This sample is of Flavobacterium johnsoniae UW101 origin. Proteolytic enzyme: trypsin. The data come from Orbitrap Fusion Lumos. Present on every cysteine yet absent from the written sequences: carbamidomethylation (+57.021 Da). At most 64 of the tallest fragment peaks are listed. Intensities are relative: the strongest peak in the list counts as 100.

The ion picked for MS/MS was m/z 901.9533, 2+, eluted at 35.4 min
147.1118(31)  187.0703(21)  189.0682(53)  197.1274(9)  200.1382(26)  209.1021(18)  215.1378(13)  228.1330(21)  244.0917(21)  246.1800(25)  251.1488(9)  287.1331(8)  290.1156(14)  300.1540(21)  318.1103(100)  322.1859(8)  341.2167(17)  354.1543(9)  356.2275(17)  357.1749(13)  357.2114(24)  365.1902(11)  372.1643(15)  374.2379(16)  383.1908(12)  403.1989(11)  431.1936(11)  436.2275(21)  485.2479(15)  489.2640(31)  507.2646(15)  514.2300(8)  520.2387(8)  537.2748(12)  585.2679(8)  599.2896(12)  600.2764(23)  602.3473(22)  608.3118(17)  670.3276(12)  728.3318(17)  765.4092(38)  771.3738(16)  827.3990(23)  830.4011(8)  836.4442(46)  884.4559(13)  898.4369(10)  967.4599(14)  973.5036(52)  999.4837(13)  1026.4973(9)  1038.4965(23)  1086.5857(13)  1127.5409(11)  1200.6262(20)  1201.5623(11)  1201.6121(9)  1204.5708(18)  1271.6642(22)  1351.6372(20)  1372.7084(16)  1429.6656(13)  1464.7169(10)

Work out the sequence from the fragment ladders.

The precursor ion (m/z 901.9533, charge 2+) has a neutral mass of 1801.892 Da.

Take water plus a proton (19.018) as the start and read the y series from the C-terminus:
y1 147.1118: +128.0940 = K
y2 246.1800: +99.0682 = V
y3 374.2379: +128.0579 = Q
y4 489.2640: +115.0261 = D
y5 602.3473: +113.0833 = L/I
y6 765.4092: +163.0619 = Y
y7 836.4442: +71.0350 = A
y8 973.5036: +137.0594 = H
y9 1086.5857: +113.0821 = L/I
y10 1200.6262: +114.0405 = N
y11 1271.6642: +71.0380 = A
y12 1372.7084: +101.0442 = T
Difference between MH+ and the last y ion: 430.19 = a gap, left open

From the N-terminus, the b series, with one proton (1.007) as its origin:
b2 189.0682: +188.0609 = a gap consistent with G + M, or S + T
b3 318.1103: +129.0421 = E
b4 431.1936: +113.0833 = L/I
b 830.4011: +399.2075 = a gap, left open
b 967.4599: +137.0588 = H
b 1038.4965: +71.0366 = A
b 1201.5623: +163.0658 = Y
b 1429.6656: +228.1033 = a gap consistent with D + L/I, or E + V, or M + P, or N + N
From the final b ion to the full peptide (MH+, water subtracted): 355.22 = a gap, left open

Together the steps give <188.0609>ELTANLHAYLDQVK, with each open stretch written as its mass. Any L could be I.

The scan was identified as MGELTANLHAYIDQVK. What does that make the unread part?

Gap 188.0609 -> MG (188.062)
Whole peptide: calculated 1801.903 Da, measured 1801.892.

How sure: confident, 99%
Marked peaks: y1 at 147.11, int(GE) at 187.07, b2 at 189.07, int(LT-H2O) at 197.13, int(NL-CO) at 200.14, int(HA) at 209.10, int(LT) at 215.14, int(NL) at 228.13, int(DQ) at 244.09, y2 at 246.18, int(LH) at 251.15, int(TAN) at 287.13, a3 at 290.12, int(GEL) at 300.15, b3 at 318.11, int(LHA) at 322.19, y3-H2O at 356.23, int(IDQ) at 357.17, y3-NH3 at 357.21, int(NLH) at 365.19, int(HAY) at 372.16, y3 at 374.24, a4 at 403.20, b4 at 431.19, int(ANLH) at 436.23, int(LHAY) at 485.25, y4 at 489.26, b5-H2O at 514.23, int(YIDQ) at 520.24, b6-H2O at 585.27, y5 at 602.35, y6 at 765.41, b8 at 830.40, y7 at 836.44, b9 at 967.46, y8 at 973.50, b10 at 1038.50, y9 at 1086.59, y10 at 1200.63, b11 at 1201.56, y11 at 1271.66, y12 at 1372.71, b13 at 1429.67